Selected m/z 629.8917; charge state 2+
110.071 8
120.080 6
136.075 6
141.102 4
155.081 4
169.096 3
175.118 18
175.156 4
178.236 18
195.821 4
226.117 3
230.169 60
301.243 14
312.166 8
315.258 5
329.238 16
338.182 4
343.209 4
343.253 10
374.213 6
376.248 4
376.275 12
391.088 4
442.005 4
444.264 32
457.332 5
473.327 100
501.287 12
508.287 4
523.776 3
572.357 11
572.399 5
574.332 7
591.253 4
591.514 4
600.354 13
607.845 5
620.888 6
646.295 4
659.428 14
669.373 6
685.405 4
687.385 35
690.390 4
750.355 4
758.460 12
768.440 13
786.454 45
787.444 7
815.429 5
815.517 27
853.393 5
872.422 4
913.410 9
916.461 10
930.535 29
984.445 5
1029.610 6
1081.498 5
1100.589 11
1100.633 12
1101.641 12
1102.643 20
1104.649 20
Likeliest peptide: (+229.16)-VDGVSVPK(+229.16) [99%]
Modifications: a TMT 6/10/11-plex tag on the N-terminus and a TMT 6/10/11-plex tag on K8
Formula: C51[13C]8H101N11[15N]2O16
Precursor error: -0.8 ppm
Matched intensity: 60%
Backbone bonds with an ion: 7 of 7
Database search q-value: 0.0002
Source protein: RRM domain-containing protein (EIF4B, A0ABI8AMC7)
Taxon: Felis catus
Order taken from the database: none
Labelled peaks: 473.33 is y2 | 230.17 is tag ion | 786.45 is b6 | 687.39 is b5 | 444.26 is b2 | 930.54 is y7 | 815.52 is y6 | 329.24 is b1 | 301.24 is a1 | 659.43 is y4 | 768.44 is b6-H2O | 600.35 is b4 | 758.46 is a6 | 501.29 is b3 | 376.28 is y1 | 572.36 is a4 | 620.89 is precursor-H2O++ | 669.37 is b5-H2O | 572.40 is y3

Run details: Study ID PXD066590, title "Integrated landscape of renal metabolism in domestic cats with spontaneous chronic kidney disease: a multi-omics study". Source organism: Felis catus. Recorded for this sample: material: kidney cortex. enzyme=trypsin. MS/MS acquired on Orbitrap Fusion Lumos.